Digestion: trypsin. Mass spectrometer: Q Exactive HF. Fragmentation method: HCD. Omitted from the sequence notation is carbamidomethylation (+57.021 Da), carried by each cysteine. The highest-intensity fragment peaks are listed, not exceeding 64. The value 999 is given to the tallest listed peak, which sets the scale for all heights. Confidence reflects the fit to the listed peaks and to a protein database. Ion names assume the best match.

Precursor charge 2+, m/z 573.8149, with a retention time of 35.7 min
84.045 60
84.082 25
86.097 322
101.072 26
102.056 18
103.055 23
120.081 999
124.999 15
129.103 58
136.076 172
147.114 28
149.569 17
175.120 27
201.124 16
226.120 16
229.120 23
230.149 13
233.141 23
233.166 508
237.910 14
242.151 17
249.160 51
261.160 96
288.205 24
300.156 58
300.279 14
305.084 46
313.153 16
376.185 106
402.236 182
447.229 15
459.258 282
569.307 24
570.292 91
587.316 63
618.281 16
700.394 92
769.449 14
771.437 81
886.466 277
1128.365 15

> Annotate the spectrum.
ion	m/z
y1	147.114
y4	402.236
y5	459.258
y6	587.316
y7	700.394
y8	771.437
y9	886.466
b2	261.160
b3	376.185
b4	447.229
y1-H2O	129.103
y2-H2O	230.149
y6-H2O	569.307
y6-NH3	570.292
a2	233.166
int. LD-CO	201.124
int. LD	229.120
int. LQ	242.151
int. LDA	300.156
int. GPGT	313.153
imm. Q-NH3	84.045
imm. K-NH3	84.082
imm. L/I	86.097
imm. Q	101.072
imm. F	120.081

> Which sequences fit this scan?
FLDALQGPGTK
Probability: 0.99

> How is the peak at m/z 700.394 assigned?
The peak at m/z 700.394 belongs to y7, i.e. the last 7 residues (LQGPGTK), charge 1+.